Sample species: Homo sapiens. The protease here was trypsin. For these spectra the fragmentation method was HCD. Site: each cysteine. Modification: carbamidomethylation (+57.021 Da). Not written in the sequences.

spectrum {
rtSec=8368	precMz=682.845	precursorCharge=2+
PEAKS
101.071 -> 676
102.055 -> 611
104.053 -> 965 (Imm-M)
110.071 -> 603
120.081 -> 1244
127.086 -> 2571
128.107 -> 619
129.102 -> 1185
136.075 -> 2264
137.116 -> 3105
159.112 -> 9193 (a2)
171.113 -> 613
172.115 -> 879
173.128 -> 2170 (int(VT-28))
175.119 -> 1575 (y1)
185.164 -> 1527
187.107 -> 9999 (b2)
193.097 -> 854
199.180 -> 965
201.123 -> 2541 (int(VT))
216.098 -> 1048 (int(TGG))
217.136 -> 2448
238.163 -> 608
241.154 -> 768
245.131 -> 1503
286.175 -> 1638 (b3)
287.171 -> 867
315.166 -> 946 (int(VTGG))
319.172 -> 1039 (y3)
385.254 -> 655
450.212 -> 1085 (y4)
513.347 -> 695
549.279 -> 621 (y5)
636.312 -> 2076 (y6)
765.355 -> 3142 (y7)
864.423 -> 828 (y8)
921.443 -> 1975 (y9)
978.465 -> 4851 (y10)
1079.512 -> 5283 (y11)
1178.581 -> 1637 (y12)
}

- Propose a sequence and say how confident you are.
  SVVTGGVQ(+0.98)SVMGSR [firm, 99%]

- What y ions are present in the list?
  y1, y3, y4, y5, y6, y7, y8, y9, y10, y11 and y12.

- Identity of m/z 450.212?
  The peak at m/z 450.212 is assigned to y4, which represents the last 4 residues (MGSR), charge 1+.

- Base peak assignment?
  At m/z 187.107: b2, corresponding to the first 2 residues (SV), charge 1+.

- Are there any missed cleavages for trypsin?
  No missed cleavages.